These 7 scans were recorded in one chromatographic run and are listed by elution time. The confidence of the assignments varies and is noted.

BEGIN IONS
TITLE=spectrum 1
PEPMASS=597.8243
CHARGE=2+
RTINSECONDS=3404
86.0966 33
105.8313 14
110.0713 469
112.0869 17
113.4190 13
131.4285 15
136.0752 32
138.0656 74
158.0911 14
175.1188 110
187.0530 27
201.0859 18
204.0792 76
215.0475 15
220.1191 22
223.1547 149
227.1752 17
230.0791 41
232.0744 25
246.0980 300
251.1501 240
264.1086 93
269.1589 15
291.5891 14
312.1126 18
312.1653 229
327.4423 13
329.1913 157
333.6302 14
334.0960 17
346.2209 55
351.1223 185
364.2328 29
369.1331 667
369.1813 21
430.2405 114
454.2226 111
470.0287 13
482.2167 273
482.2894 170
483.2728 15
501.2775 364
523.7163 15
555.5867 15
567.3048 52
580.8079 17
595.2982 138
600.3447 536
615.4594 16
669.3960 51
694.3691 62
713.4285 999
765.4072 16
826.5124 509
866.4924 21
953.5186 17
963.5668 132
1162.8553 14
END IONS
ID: GC[Propionamide]HLLVATPGR, 75%
Explained peaks: y1 +R = 175.1188; y3 +PG = 329.1913; y4 +T = 430.2405; y5 +A = 501.2775; y6 +V = 600.3447; y7 +L = 713.4285; y8 +L = 826.5124; y9 +H = 963.5668; y9^2 = 482.2894; b2 +GC[Propionamide] = 232.0744; b3 +H = 369.1331; b4 +L = 482.2167; b5 +L = 595.2982; b6 +V = 694.3691; b7 +A = 765.4072; y1-NH3 = 158.0911; y3-NH3 = 312.1653; b3-H2O = 351.1223; a2 = 204.0792; a4 = 454.2226; a5 = 567.3048; internal HL-CO = 223.1547; internal LL = 227.1752; internal HL = 251.1501; internal C[Propionamide]H = 312.1126; internal HLL = 364.2328; imm. L/I = 86.0966; imm. H = 110.0713; imm. R-NH3 = 112.0869

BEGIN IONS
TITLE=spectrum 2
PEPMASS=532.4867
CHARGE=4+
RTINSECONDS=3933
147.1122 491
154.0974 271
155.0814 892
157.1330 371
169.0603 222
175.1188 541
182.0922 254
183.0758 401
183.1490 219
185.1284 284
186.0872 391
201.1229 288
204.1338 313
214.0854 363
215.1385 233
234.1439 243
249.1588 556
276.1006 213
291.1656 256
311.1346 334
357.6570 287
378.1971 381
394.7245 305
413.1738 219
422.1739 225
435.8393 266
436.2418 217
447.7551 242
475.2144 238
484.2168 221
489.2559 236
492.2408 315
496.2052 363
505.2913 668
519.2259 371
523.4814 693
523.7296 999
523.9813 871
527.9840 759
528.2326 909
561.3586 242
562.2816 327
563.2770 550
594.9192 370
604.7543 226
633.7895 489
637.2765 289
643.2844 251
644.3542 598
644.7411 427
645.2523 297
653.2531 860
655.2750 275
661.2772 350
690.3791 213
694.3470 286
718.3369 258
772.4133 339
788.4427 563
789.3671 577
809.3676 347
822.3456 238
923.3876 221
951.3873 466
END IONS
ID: QAQQERDELADEIANSSGK plus a calcium ion in place of two protons (+37.947 Da), site not determined, 40%
Explained peaks: y1 +K = 147.1122; y2 +G = 204.1338; y3 +S = 291.1656; y4 +S = 378.1971; y5 +N = 492.2408; y6 +A = 563.2770; y8^2 +E[Cation:Ca]I = 422.1739; y17^3 = 643.2844; y5-NH3 = 475.2144; y8-H2O^2 = 413.1738; b2-H2O = 182.0922; b2-NH3 = 183.0758; b3-NH3 = 311.1346; b8-H2O^2 = 484.2168; b11-H2O^2 = 633.7895; parent-H2O^4 = 527.9840; parent-NH3^4 = 528.2326

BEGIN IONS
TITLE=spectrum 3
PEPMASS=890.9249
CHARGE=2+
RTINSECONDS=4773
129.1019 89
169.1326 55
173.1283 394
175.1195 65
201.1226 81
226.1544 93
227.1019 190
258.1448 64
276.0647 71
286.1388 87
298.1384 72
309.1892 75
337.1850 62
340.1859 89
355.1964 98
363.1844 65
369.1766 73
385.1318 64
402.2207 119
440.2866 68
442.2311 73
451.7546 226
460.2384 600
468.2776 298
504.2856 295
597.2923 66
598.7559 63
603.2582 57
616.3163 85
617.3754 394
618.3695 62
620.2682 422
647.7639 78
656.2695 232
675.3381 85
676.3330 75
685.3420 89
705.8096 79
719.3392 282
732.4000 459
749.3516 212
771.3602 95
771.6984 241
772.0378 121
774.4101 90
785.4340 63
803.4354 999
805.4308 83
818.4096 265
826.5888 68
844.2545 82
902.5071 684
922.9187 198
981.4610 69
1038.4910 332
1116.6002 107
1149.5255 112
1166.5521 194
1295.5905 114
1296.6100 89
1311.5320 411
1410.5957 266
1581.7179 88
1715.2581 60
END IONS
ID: TVDGLEQGYVVC[Carbamidomethyl]PSEK, 99%
Modifications: carbamidomethylation on C12
Calculated mass: 1779.8349 Da
Bond coverage: 10 of 15
Organism: Mus musculus
Explained peaks: y3 +SEK = 363.1844; y4 +P = 460.2384; y5 +C[Carbamidomethyl] = 620.2682; y6 +V = 719.3392; y7 +V = 818.4096; y8 +Y = 981.4610; y9 +G = 1038.4910; y10 +Q = 1166.5521; y11 +E = 1295.5905; b2 +TV = 201.1226; y1-H2O = 129.1019; y2-H2O = 258.1448; y4-H2O = 442.2311; y10-NH3 = 1149.5255; b3-H2O = 298.1384; b6-H2O = 597.2923; a2 = 173.1283; internal DGL = 286.1388

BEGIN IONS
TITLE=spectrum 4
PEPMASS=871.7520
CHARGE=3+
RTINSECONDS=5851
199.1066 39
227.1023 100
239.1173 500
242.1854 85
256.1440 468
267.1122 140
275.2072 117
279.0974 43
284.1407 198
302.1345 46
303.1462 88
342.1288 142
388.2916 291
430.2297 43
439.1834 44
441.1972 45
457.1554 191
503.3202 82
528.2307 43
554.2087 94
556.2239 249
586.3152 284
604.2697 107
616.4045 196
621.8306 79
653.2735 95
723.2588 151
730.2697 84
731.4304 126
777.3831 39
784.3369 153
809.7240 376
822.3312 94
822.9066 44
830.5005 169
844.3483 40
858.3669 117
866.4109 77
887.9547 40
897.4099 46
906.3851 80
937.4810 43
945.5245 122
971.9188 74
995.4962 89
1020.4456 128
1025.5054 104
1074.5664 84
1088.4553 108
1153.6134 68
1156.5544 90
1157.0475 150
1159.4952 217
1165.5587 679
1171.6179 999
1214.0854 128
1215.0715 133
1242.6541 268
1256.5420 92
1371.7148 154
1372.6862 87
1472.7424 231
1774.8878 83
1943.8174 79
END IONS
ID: WPPEDDVC[Propionamide]KTEAPEDVDLDLKK, 70%
Explained peaks: y2 +KK = 275.2072; y3 +L = 388.2916; y4 +D = 503.3202; y5 +L = 616.4045; y6 +D = 731.4304; y7 +V = 830.5005; y8 +D = 945.5245; y9 +E = 1074.5664; y10 +P = 1171.6179; y10^2 = 586.3152; y11 +A = 1242.6541; y11^2 = 621.8306; y12 +E = 1371.7148; y13 +T = 1472.7424; y15 +C[Propionamide]K = 1774.8878; y15^2 = 887.9547; y16^2 +V = 937.4810; y20^2 = 1165.5587; y21^2 +P = 1214.0854; y21^3 = 809.7240; b2 +WP = 284.1407; y10-H2O = 1153.6134; y20-H2O^2 = 1156.5544; y20-NH3^2 = 1157.0475; a2 = 256.1440; internal PE-CO = 199.1066; internal PE = 227.1023; internal LK = 242.1854; internal TEA = 302.1345; internal C[Propionamide]K = 303.1462; internal PED = 342.1288; internal KTEA = 430.2297; internal PPED = 439.1834; internal PEDV = 441.1972; internal PEDD = 457.1554; internal PPEDD = 554.2087; internal PEDDV = 556.2239; internal PPEDDV = 653.2735; internal PEDDVC[Propionamide] = 730.2697

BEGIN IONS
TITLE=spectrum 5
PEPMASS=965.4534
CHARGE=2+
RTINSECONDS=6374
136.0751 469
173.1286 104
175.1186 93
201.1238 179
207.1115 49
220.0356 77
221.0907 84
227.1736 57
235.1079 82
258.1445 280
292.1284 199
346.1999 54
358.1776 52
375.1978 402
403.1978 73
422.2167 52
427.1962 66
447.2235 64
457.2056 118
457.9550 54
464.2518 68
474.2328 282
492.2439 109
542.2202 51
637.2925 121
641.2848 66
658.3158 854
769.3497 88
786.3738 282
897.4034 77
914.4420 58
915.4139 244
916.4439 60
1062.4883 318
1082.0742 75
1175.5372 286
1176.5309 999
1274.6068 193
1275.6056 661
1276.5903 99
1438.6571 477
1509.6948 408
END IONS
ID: SLGYAYVNFQ[Deamidated]QPADAER, 98%
Modifications: deamidation on Q10
Calculated mass: 1928.8905 Da
Bond coverage: 12 of 16
Explained peaks: y1 +R = 175.1186; y3 +AE = 375.1978; y6 +PAD = 658.3158; y7 +Q = 786.3738; y8 +Q[Deamidated] = 915.4139; y9 +F = 1062.4883; y10 +N = 1176.5309; y11 +V = 1275.6056; y12 +Y = 1438.6571; y13 +A = 1509.6948; b2 +SL = 201.1238; b3 +G = 258.1445; b5 +YA = 492.2439; y6-NH3 = 641.2848; y7-NH3 = 769.3497; y8-H2O = 897.4034; b4-H2O = 403.1978; b5-H2O = 474.2328; b6-H2O = 637.2925; a2 = 173.1286; a5 = 464.2518; internal YA-CO = 207.1115; internal GY = 221.0907; internal YA = 235.1079; internal GYA = 292.1284; imm. Y = 136.0751

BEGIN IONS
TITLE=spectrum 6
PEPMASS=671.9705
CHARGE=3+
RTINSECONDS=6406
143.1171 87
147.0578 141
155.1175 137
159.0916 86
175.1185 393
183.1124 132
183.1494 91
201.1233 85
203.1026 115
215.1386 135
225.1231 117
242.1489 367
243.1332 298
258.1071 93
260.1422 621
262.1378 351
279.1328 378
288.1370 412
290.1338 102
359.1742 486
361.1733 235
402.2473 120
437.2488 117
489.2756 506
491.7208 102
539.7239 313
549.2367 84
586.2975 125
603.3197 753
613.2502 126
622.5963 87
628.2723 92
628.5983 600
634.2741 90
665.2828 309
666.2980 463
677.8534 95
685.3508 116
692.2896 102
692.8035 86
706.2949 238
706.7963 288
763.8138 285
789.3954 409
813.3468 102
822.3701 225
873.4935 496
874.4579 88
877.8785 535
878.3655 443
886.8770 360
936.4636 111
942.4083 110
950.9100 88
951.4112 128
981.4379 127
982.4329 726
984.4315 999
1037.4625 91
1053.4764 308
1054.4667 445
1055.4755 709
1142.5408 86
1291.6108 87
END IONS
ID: IQEGKEPEEFWNSLGGR with a calcium ion in place of two protons (+37.947 Da); the site is not settled, 90%
Organism: Mus musculus
Explained peaks: y1 +R = 175.1185; y4 +LGG = 402.2473; y5 +S = 489.2756; y6 +N = 603.3197; y7 +W = 789.3954; y8 +F = 936.4636; y11^2 +PE[Cation:Ca]E = 665.2828; y14^2 +GKE = 822.3701; y15^2 +E = 886.8770; y16^2 +Q = 950.9100; y16^3 = 634.2741; b2 +IQ = 242.1489; b6 = 685.3508; b9^2 +PE[Cation:Ca]E = 539.7239; b10^2 +F = 613.2502; b11^2 +W = 706.2949; y6-NH3 = 586.2975; y14-H2O^2 = 813.3468; y15-H2O^2 = 877.8785; y15-NH3^2 = 878.3655; y16-NH3^2 = 942.4083; b2-NH3 = 225.1231; parent-NH3^3 = 666.2980; imm. W = 159.0916; b11^2 iso1 = 706.7963; y16^2 iso1 = 951.4112

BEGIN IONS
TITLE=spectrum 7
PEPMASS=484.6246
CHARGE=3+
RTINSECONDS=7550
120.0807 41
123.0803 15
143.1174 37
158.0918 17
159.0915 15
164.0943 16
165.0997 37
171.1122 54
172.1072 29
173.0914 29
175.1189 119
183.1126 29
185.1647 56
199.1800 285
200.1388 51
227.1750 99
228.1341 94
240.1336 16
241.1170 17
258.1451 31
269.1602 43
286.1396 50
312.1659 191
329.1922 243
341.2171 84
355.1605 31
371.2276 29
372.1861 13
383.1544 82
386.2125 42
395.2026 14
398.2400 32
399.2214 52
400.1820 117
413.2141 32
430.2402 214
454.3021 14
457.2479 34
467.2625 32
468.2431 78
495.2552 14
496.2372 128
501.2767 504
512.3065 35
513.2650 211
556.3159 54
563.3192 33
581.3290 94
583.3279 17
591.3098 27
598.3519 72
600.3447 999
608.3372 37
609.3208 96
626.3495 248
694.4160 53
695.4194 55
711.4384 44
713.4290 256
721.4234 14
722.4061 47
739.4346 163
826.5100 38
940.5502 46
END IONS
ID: LLN[Deamidated]GINIIVATPGR, 65%
Explained peaks: y1 +R = 175.1189; y3 +PG = 329.1922; y3^2 = 165.0997; y4 +T = 430.2402; y5 +A = 501.2767; y6 +V = 600.3447; y7 +I = 713.4290; y8 +I = 826.5100; y9 +N = 940.5502; b2 +LL = 227.1750; b4 +N[Deamidated]G = 399.2214; b5 +I = 512.3065; b6 +N = 626.3495; b7 +I = 739.4346; y1-NH3 = 158.0918; y3-NH3 = 312.1659; y4-NH3 = 413.2141; y7-H2O = 695.4194; b6-H2O = 608.3372; b6-NH3 = 609.3208; b7-H2O = 721.4234; b7-NH3 = 722.4061; a2 = 199.1800; a4 = 371.2276; a6 = 598.3519; a7 = 711.4384; internal GI-CO = 143.1174; internal GI = 171.1122; internal AT = 173.0914; internal IN-CO = 200.1388; internal IN = 228.1341; internal LN[Deamidated]G = 286.1396; internal INI = 341.2171; internal GINI = 398.2400; internal N[Deamidated]GIN = 400.1820; internal INII = 454.3021

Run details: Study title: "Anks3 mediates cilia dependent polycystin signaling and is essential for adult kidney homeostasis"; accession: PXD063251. Species: Mus musculus. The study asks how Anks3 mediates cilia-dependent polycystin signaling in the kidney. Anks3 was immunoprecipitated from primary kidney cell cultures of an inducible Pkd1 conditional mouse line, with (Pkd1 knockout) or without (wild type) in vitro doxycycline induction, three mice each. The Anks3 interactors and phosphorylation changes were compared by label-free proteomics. Sample details: strain: Pkd1 flox/flox; Pax8rtTA; TetOCre; material: primary kidney cell culture; extract: anti-Anks3 immunoprecipitate, 75 kDa gel band. Digestion protease: trypsin. Spectra from Q Exactive Plus.